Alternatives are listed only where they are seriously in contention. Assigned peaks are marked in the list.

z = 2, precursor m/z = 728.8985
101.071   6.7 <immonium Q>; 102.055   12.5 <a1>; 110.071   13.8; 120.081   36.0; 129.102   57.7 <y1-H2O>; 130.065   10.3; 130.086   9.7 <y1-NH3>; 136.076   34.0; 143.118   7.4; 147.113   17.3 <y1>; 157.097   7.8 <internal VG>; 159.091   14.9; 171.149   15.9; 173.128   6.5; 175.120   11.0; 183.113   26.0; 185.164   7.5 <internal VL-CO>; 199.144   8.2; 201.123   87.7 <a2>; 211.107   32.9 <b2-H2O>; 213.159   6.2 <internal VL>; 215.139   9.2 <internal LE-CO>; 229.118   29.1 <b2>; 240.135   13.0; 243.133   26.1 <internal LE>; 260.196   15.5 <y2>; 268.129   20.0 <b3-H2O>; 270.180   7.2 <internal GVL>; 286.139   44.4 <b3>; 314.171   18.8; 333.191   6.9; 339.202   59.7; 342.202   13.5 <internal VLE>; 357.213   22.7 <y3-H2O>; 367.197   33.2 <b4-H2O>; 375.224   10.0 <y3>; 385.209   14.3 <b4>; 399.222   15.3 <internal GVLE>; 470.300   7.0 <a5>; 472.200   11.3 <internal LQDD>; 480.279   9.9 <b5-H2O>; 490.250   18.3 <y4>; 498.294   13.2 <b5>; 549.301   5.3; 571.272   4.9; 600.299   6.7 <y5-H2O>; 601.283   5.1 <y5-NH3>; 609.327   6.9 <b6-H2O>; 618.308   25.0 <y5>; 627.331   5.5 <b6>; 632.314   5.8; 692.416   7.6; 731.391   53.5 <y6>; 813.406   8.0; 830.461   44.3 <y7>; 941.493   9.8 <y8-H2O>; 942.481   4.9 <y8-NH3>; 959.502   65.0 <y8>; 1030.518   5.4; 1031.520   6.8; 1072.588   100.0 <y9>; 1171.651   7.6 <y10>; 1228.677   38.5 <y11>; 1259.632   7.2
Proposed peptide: EVGVLEVLQDDLK
Match probability: 0.99
Other candidates: none found
Molecular formula: C64H109N15O23 | Theoretical neutral mass: 1455.7821 Da | Stretches of unproven order: E1-V2

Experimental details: Sample origin: Arabidopsis thaliana. Recorded for this sample: material: seedlings; time: 8 days growth, 6 h biotin labelling; medium: liquid medium; extract: streptavidin-purified biotinylated proteins, on-bead trypsin digest. Digestion protease: trypsin. Data acquired on Q Exactive Plus.